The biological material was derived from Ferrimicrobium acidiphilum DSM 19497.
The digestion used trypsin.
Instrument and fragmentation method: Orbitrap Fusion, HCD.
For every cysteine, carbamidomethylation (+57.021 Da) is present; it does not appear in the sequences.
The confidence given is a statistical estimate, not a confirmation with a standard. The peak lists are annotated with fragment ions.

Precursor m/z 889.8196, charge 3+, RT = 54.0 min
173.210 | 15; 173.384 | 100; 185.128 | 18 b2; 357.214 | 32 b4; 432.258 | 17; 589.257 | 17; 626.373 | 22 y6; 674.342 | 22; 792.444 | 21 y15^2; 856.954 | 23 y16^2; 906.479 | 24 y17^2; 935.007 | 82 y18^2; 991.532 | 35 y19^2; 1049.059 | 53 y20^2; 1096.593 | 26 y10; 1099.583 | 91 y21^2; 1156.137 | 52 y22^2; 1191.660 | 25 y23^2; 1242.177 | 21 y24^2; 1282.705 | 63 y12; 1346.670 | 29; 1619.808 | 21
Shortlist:
- IATALTDLGVETTVSVEDLLGHTLAK (0.99)
Elemental formula: C117H199N29O41
Calculated mass: 2666.4378 Da
Mass error: -0.3 ppm
Matched intensity: 73%
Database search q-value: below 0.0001
Protein's organism: Ferrimicrobium acidiphilum
Residues whose order the peaks leave open: I1-A2, T12-V14, S15-V16, E17-L20, G21-K26